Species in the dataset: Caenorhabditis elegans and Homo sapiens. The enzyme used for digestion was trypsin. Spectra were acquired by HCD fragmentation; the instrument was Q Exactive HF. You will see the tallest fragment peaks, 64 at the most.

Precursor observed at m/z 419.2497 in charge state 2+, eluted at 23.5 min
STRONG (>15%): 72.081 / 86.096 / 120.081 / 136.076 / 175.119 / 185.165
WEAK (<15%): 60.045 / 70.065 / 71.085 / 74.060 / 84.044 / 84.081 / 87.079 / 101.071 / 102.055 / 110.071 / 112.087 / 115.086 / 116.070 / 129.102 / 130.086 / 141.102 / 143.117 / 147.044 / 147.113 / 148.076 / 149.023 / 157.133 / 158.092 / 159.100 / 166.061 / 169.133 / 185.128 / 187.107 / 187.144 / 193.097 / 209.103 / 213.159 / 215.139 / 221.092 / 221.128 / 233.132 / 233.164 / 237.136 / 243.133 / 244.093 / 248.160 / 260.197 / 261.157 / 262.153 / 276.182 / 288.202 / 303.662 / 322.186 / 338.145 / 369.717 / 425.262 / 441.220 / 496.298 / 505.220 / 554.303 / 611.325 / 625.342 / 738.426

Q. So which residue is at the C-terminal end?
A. R, that is, arginine.

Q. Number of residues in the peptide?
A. A total of 7 residues.

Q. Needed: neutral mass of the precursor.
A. Neutral mass: 836.485 Da; formula: (m/z − 1.00728) × 2.

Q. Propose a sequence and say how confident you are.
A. VLEAHLR - confident, 99%

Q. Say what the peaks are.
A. 72.081: V immonium, 84.044: E-18 immonium, 86.096: L/I immonium, 102.055: E immonium, 110.071: H immonium, 112.087: R-17 immonium, 158.092: y1-17, 175.119: y1, 185.165: a2, 209.103: internal AH, 213.159: b2, 215.139: internal LE-28, 243.133: internal LE, 288.202: y2, 322.186: internal AHL, 338.145: internal EAH, 369.717: y6(2+), 425.262: y3, 496.298: y4, 625.342: y5, 738.426: y6

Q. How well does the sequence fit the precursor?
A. Expected m/z 419.2507; deviation -2.4 ppm.

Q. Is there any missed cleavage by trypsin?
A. No, none.

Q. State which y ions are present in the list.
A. y1, y2, y3, y4, y5 and y6.

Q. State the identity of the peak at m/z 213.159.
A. m/z 213.159 is due to b2, that is, the first 2 residues (VL), charge 1+.